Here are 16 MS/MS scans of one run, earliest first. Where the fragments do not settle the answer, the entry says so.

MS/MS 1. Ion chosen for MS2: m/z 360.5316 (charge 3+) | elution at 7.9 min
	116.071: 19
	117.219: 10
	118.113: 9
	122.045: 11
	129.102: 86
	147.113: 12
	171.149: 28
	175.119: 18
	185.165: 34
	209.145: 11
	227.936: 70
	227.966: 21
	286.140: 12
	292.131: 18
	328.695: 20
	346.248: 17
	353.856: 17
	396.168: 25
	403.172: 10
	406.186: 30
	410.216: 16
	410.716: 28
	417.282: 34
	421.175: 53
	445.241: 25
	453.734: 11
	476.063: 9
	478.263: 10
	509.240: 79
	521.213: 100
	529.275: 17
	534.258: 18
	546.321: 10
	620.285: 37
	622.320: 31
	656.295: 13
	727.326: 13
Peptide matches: {"M[Dioxidation]KELEAAKK": 0.90}
Ion assignments:
129.102	y1-H2O
147.113	y1
209.145	y4^2
292.131	b2
346.248	y3
403.172	b3-H2O
417.282	y4
421.175	b3
534.258	b4
546.321	y5

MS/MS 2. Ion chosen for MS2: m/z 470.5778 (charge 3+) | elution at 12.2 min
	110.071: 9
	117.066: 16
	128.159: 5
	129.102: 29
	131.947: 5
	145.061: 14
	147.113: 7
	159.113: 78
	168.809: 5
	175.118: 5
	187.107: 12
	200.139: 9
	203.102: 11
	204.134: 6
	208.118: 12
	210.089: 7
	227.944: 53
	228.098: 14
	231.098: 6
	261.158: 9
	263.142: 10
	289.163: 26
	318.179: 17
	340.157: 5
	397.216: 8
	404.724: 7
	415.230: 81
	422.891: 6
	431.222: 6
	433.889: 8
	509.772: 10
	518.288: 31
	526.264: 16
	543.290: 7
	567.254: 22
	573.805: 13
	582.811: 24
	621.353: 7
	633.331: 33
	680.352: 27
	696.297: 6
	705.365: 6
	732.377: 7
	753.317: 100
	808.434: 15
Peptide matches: {"GSTENLKHQPGGGK": 0.99}
Ion assignments:
110.071	imm. H
117.066	a2
129.102	y1-H2O
145.061	b2
147.113	y1
187.107	y2-NH3
203.102	internal TE-CO
204.134	y2
208.118	y5^2
228.098	b3-H2O
231.098	internal TE
261.158	y3
318.179	y4
404.724	y8^2
415.230	y5
509.772	y10-NH3^2
518.288	y10^2
526.264	y6-NH3
543.290	y6
573.805	y11-H2O^2
582.811	y11^2
633.331	y12^2
680.352	y7
705.365	p^2
808.434	y8

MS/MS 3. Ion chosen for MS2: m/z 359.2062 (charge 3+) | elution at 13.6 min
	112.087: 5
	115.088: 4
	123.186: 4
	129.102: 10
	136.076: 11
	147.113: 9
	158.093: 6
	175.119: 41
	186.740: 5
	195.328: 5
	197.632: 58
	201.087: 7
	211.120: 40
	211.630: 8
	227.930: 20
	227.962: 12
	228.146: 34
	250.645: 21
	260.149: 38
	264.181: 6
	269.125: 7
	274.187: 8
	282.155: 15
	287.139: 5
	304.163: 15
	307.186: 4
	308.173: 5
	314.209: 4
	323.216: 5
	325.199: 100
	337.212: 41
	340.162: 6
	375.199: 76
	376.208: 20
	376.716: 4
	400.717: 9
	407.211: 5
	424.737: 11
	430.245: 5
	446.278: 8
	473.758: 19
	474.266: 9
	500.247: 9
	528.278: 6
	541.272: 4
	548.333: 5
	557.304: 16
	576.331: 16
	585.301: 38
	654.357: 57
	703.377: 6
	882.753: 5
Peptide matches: {"ARPPPT[Dehydrated]VAER": 0.90}
Source protein: BTB/POZ domain-containing protein 17 (Btbd17, Q9DB72); Protein positions: 241-250
Ion assignments:
112.087	imm. R-NH3
158.093	y1-NH3
175.119	y1
201.087	internal AE
211.120	b2-NH3
211.630	b4^2
228.146	b2
304.163	y2
307.186	b3-H2O
308.173	b3-NH3
325.199	b3
375.199	y3
376.208	y7^2
424.737	y8^2
474.266	y4
557.304	y5
654.357	y6

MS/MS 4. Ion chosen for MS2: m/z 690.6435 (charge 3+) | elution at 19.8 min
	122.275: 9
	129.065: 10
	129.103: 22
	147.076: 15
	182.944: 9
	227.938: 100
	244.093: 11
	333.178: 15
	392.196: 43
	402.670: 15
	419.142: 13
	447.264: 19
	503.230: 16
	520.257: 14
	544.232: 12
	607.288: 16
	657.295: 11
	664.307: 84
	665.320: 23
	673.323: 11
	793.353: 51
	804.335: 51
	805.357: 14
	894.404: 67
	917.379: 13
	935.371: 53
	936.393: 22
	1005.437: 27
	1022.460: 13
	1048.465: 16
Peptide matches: {"SSEDKQEMLQTEGSQC[Propionamide]AK": 0.75}
Ion assignments:
129.103	y1-H2O
147.076	a2
392.196	y3
402.670	b7^2
419.142	b4
503.230	y4-NH3
520.257	y4
607.288	y5
664.307	y6
793.353	y7
804.335	b7
894.404	y8
917.379	b8-H2O
935.371	b8
1005.437	y9-NH3
1022.460	y9
1048.465	b9

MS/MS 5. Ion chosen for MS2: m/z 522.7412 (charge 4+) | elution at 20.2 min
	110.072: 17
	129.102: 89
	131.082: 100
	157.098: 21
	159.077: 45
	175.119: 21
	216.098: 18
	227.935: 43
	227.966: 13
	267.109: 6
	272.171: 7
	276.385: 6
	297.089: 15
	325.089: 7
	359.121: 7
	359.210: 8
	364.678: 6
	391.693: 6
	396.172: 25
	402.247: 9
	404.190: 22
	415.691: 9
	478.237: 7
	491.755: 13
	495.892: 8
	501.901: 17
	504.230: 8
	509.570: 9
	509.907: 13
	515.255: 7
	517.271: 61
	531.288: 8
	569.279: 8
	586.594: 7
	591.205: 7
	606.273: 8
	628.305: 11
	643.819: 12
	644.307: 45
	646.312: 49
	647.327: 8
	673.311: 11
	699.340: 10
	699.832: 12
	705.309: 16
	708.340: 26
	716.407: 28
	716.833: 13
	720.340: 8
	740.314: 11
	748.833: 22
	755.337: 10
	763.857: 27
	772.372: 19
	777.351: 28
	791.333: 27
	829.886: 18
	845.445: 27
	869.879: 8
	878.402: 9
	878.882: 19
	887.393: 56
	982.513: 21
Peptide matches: {"SAGVDDQENW[Trp->Kynurenin]HEGKENIR": 0.85}
Source protein: Cytosol aminopeptidase (Lap3, Q9CPY7); Protein positions: 105-122
Ion assignments:
110.072	imm. H
129.102	internal GV-CO
131.082	a2
157.098	internal GV
159.077	b2
175.119	y1
216.098	b3
267.109	internal HE
359.121	internal DDQ
402.247	y3
491.755	y8^2
515.255	y12^3
531.288	y4
643.819	y10^2
699.340	y11-H2O^2
699.832	y11-NH3^2
708.340	y11^2
716.407	y6
763.857	y12-NH3^2
772.372	y12^2
829.886	y13^2
845.445	y7
878.402	y14-H2O^2
878.882	y14-NH3^2
887.393	y14^2
982.513	y8

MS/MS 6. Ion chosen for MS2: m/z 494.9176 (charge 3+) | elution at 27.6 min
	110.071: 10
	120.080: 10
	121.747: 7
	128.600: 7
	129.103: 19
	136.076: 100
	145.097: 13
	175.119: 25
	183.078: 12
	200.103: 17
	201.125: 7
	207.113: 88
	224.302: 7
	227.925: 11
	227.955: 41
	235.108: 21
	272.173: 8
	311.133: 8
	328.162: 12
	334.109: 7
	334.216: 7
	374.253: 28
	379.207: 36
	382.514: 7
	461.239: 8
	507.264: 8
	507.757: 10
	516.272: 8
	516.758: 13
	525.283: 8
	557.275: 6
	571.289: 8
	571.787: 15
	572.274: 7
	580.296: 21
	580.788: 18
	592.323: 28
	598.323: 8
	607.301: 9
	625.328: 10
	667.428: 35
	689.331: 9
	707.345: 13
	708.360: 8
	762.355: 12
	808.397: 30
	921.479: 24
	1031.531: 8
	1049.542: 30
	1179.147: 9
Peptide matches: {"AYAQQLTDW[Dioxidation]AKR": 0.90}
Ion assignments:
136.076	imm. Y
175.119	y1
200.103	internal AQ
207.113	a2
235.108	b2
328.162	internal AQQ
374.253	y3
461.239	y7^2
516.272	y8-H2O^2
516.758	y8-NH3^2
580.296	y9-H2O^2
580.788	y9-NH3^2
592.323	y4
689.331	y5-H2O
707.345	y5
808.397	y6
921.479	y7
1031.531	y8-H2O
1049.542	y8

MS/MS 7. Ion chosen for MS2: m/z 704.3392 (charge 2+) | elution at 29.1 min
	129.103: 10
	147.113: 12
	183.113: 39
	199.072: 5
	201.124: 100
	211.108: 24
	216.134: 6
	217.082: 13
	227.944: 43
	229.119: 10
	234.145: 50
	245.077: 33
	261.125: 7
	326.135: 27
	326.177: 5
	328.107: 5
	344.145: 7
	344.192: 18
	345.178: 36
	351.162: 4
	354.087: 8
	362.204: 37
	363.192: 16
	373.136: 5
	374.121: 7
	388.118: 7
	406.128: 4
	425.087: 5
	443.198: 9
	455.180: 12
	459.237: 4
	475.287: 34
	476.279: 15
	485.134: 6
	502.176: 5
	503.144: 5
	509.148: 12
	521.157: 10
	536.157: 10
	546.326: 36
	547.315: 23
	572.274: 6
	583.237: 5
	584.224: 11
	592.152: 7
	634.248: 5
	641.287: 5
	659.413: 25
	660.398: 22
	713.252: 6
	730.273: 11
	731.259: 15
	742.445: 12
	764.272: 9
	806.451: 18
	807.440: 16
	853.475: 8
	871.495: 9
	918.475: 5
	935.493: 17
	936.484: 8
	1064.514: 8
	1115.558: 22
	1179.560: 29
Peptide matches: {"EVDEQ[Deamidated]M[Oxidation]LAIQSK": 0.55, "EVDEQM[Oxidation]LAIQ[Deamidated]SK": 0.25}
The peaks do not settle the modification site.
Ion assignments under the best match:
129.103	y1-H2O
147.113	y1
201.124	a2
211.108	b2-H2O
216.134	y2-H2O
217.082	internal DE-CO
229.119	b2
234.145	y2
245.077	internal DE
261.125	internal M[Oxidation]L
326.135	b3-H2O
344.145	b3
344.192	y3-H2O
345.178	y3-NH3
362.204	y3
374.121	internal DEQ[Deamidated]
388.118	internal EQ[Deamidated]M[Oxidation]-H2O
406.128	internal EQ[Deamidated]M[Oxidation]
455.180	b4-H2O
459.237	y8-H2O^2
475.287	y4
521.157	internal DEQ[Deamidated]M[Oxidation]
546.326	y5
584.224	b5-H2O
659.413	y6
731.259	b6-H2O
742.445	y7-CH4SO
806.451	y7
871.495	y8-CH4SO
918.475	y8-NH3
935.493	y8
1064.514	y9
1115.558	y10-CH4SO
1179.560	y10

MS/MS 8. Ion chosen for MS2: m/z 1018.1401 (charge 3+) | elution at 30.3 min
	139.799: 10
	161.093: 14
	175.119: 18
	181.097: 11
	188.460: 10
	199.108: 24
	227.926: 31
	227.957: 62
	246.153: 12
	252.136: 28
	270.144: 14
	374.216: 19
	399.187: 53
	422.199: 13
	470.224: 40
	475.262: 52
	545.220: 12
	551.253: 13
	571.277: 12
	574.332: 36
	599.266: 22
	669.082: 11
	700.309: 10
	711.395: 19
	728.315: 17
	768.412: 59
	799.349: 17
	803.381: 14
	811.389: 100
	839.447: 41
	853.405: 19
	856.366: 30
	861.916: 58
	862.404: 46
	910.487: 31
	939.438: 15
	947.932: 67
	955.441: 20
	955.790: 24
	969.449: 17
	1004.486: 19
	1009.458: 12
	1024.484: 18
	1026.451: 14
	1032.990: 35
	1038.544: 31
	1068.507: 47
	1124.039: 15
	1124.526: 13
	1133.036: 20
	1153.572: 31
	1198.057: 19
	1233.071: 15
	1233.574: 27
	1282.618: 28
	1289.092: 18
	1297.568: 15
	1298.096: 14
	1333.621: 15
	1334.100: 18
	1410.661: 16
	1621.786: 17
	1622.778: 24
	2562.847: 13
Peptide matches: {"STPTAEAEEAGIGDTP[Oxidation]NLEDQAAGHVTQAR": 0.70}
Ion assignments:
161.093	a2
175.119	y1
246.153	y2
252.136	internal PTA-H2O
270.144	internal PTA
374.216	y3
399.187	internal PTAE
470.224	internal P[Oxidation]NLE
475.262	y4
574.332	y5
599.266	internal PTAEAE
711.395	y6
768.412	y7
803.381	y15-NH3^2
839.447	y8
853.405	y16-H2O^2
910.487	y9
939.438	y18-H2O^2
1024.484	y20-H2O^2
1026.451	b11-H2O
1038.544	y10
1124.526	y22-H2O^2
1153.572	y11
1198.057	y23^2
1233.574	y24^2
1282.618	y12
1289.092	y25-H2O^2
1298.096	y25^2
1333.621	y26^2
1622.778	y15

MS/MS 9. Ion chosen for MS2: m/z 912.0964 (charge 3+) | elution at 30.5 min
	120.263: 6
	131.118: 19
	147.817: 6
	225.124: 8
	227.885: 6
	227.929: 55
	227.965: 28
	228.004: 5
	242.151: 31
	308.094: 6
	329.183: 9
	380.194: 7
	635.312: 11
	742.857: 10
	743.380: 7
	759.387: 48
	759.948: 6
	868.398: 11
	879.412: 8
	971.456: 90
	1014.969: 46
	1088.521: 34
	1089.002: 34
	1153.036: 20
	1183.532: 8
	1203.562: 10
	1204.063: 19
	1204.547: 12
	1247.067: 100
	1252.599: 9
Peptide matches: {"LQSTEFSPSGSEAGSPGLQN[Deamidated]GEGQRGR": 0.85}
Source protein: Dematin (Dmtn, Q9WV69); Protein positions: 301-327
Ion assignments:
225.124	b2-NH3
242.151	b2
329.183	b3
380.194	y7^2
635.312	y12^2
742.857	y15^2
759.387	y7
879.412	y18^2
971.456	y20^2
1014.969	y21^2
1088.521	y22^2
1153.036	y23^2
1203.562	y24^2
1204.063	y24^2 13C
1247.067	y25^2
1252.599	y12-NH3

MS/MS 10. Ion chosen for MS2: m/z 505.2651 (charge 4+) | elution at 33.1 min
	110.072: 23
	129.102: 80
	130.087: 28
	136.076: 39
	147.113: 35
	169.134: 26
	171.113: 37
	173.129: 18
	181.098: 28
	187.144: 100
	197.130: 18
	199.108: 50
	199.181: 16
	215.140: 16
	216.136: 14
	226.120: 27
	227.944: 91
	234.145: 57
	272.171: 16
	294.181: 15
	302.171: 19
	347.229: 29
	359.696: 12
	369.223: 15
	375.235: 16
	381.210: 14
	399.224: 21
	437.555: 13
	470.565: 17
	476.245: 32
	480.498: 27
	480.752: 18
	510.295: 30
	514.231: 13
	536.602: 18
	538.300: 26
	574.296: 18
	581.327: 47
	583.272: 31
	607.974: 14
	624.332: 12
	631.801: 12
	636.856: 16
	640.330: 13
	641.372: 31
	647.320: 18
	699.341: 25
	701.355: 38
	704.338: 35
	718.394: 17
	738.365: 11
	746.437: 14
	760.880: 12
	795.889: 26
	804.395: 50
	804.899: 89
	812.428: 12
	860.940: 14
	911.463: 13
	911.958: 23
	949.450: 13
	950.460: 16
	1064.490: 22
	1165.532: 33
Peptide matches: {"VPTISINKTDGC[Propionamide]HAYLSK": 0.75}
Ion assignments:
110.072	imm. H
129.102	y1-H2O
130.087	y1-NH3
136.076	imm. Y
147.113	y1
169.134	a2
171.113	internal PT-CO
181.098	internal PT-H2O
187.144	internal TI-CO
197.130	b2
199.108	internal PT
215.140	internal TI
216.136	y2-H2O
234.145	y2
302.171	internal TIS
347.229	y3
359.696	y6^2
399.224	internal PTIS
480.498	y17^4
480.752	y17^4 13C
510.295	y4
536.602	y14^3
574.296	y15^3
581.327	y5
583.272	y10^2
607.974	y16^3
640.330	y17^3
647.320	y11^2
701.355	y6-NH3
704.338	y12^2
718.394	y6
760.880	y13^2
795.889	y14-NH3^2
804.395	y14^2
804.899	y14^2 13C
860.940	y15^2
911.463	y16^2
911.958	y16^2 13C
949.450	y8
1064.490	y9
1165.532	y10

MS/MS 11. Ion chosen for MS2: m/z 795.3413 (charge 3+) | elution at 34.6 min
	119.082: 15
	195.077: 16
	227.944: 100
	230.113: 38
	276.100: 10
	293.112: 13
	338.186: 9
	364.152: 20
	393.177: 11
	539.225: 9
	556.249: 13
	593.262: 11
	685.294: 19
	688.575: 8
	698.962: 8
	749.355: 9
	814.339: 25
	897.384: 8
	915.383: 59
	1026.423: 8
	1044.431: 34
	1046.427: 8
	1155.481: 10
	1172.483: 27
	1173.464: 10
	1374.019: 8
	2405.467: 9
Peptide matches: {"TQYEAVATSNM[Oxidation]QETEEW[Dioxidation]YR": 0.90}
Source protein: Glial fibrillary acidic protein (Gfap, P03995); Protein positions: 237-255
Ion assignments:
230.113	b2
276.100	internal M[Oxidation]Q
293.112	internal YE
338.186	y2
364.152	internal YEA
393.177	b3
539.225	y3-NH3
556.249	y3
593.262	b5
685.294	y4
814.339	y5
897.384	y6-H2O
915.383	y6
1026.423	y7-H2O
1044.431	y7
1172.483	y8

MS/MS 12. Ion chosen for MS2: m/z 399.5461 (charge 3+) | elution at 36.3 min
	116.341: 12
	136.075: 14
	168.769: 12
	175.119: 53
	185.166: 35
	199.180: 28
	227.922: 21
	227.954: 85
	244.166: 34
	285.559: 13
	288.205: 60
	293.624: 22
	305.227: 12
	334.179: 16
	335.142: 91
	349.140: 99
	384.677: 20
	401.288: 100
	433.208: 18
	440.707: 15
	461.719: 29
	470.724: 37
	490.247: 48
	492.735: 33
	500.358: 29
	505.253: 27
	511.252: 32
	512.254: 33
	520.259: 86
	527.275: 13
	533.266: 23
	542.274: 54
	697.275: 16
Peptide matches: {"IVTSEEVIIR with a calcium ion in place of two protons (+37.947 Da) (unlocalised)": 0.90}
Source protein: Neuroplastin (Nptn, P97300); Protein positions: 150-159
Ion assignments:
175.119	y1
185.166	a2
288.205	y2
334.179	y5^2
401.288	y3
433.208	y7-H2O^2
492.735	y8^2
500.358	y4
533.266	y9-H2O^2
542.274	y9^2
697.275	b6

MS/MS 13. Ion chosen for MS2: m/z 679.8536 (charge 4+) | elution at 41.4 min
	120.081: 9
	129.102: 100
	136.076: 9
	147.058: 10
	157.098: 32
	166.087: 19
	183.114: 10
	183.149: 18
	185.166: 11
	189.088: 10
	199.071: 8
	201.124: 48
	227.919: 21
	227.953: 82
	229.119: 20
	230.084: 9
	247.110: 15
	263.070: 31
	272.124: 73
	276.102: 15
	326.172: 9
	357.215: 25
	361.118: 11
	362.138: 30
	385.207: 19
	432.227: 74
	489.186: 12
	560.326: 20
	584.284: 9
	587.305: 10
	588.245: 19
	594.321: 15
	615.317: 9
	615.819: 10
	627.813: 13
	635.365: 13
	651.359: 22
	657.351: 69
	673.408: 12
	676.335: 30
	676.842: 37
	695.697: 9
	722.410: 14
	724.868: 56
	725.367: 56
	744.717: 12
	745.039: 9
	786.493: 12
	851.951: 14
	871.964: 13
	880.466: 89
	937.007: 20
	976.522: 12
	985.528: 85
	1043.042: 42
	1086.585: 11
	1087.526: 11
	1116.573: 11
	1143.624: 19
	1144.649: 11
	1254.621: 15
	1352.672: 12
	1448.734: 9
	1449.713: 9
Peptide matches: {"GVDIVM[Oxidation]DPLGGSDTAKGYHLLKPMGK selected as M+1": 0.99}
Source protein: Synaptic vesicle membrane protein VAT-1 homolog (Vat1, Q62465); Protein positions: 269-294
Ion assignments:
129.102	a2
136.076	imm. Y
157.098	b2
201.124	internal DI-CO
229.119	internal DI
247.110	internal VM[Oxidation]
263.070	internal M[Oxidation]D
272.124	b3
326.172	internal DPL
357.215	a4
362.138	internal VM[Oxidation]D
385.207	b4
432.227	y4
560.326	y5
587.305	y17^3
657.351	y19^3
673.408	y6
695.697	y20^3
722.410	y13^2
744.717	y21^3
786.493	y7
851.951	y16^2
871.964	y17-NH3^2
880.466	y17^2
937.007	y18^2
976.522	y19-H2O^2
985.528	y19^2
1043.042	y20^2
1116.573	y21^2
1143.624	y10

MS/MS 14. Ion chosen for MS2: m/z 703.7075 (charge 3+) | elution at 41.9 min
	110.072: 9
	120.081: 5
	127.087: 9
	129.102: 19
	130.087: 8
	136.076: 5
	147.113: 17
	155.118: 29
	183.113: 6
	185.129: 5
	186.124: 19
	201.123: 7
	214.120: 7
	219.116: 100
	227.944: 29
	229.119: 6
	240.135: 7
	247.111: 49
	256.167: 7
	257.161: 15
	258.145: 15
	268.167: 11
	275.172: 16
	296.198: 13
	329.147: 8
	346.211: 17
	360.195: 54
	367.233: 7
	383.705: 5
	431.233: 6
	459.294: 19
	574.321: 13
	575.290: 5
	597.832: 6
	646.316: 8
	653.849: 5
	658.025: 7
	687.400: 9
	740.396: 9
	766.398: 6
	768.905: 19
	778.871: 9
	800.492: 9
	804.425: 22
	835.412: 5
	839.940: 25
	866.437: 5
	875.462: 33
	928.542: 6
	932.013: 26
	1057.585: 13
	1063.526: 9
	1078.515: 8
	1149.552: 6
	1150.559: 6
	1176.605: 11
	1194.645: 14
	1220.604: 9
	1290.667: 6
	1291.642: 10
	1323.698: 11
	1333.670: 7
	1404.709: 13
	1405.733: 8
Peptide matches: {"M[Oxidation]VLAAAGGVEHQ[Deamidated]QLLDLAQK": 0.90, "M[Oxidation]VLAAAGGVEHQQ[Deamidated]LLDLAQK": 0.05}
The peaks do not settle the modification site.
Ion assignments under the best match:
110.072	imm. H
129.102	y1-H2O
130.087	y1-NH3
147.113	y1
183.113	b2-CH4SO
185.129	internal LA
201.123	internal VE-CO
214.120	internal AAA
219.116	a2
229.119	internal VE
247.111	b2
256.167	internal LAA
257.161	y2-H2O
258.145	y2-NH3
275.172	y2
296.198	b3-CH4SO
346.211	y3
360.195	b3
367.233	b4-CH4SO
431.233	b4
459.294	y4
574.321	y5
597.832	y10^2
646.316	b13-H2O^2
687.400	y6
740.396	y13^2
768.905	y14^2
800.492	y7
804.425	y15^2
839.940	y16^2
875.462	y17^2
928.542	y8
932.013	y18^2
1057.585	y9
1194.645	y10
1323.698	y11
1404.709	b14-H2O
1405.733	y12-NH3

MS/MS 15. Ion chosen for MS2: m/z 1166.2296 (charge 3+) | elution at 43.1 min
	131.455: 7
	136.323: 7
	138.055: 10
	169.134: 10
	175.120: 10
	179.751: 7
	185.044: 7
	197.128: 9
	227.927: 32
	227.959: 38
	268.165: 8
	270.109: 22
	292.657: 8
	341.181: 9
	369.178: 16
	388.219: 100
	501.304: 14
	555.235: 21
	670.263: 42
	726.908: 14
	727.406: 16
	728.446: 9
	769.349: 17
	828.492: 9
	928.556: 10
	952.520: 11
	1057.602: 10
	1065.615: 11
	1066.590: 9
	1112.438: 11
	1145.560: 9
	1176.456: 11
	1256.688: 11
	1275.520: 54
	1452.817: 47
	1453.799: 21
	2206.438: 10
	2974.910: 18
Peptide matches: {"M[Oxidation]DDGPEKANSDVPGDVADDVPVAQETVQVIPGSK selected as M+1": 0.55}
Ion assignments:
268.165	internal PVA
270.109	internal DGP
369.178	internal DVPG
388.219	y4
501.304	y5
726.908	y14^2
727.406	y14^2 13C
928.556	y9
1057.602	y10
1176.456	b11
1256.688	y12
1275.520	b12
1452.817	y14

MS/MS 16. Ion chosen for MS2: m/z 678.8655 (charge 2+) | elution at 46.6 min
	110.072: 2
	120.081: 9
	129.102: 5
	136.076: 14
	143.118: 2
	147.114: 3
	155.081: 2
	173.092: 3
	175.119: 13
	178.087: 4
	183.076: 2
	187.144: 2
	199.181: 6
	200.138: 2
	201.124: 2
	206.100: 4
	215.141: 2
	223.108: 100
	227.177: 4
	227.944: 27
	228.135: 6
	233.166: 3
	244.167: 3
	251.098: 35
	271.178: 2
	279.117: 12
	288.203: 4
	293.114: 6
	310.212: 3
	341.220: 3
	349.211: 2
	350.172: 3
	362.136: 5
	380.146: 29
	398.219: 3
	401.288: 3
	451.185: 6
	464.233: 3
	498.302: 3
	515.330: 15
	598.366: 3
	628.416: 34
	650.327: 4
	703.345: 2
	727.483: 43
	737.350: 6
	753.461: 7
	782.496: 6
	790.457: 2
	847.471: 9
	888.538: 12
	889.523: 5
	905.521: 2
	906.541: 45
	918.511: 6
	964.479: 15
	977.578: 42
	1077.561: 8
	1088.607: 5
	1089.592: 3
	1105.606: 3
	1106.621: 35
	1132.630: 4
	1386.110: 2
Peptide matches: {"SYESYVLNIVR[Methyl]": 0.25}
Ion assignments:
136.076	imm. Y
200.138	internal LN-CO
223.108	a2
228.135	internal LN
271.178	y2-NH3
288.203	y2
293.114	internal YE
341.220	internal LNI
350.172	internal SYV
362.136	b3-H2O
380.146	b3
401.288	y3
498.302	y4-NH3
515.330	y4
628.416	y5
727.483	y6
977.578	y8
1088.607	y9-H2O
1089.592	y9-NH3
1106.621	y9

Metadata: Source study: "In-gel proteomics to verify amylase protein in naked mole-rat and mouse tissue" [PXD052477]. Species in the dataset: Mus musculus and Heterocephalus glaber. Experimental condition: extract: in-gel tryptic digest. For digestion, trypsin was used. Spectra from Orbitrap Exploris 480, fragmentation method HCD.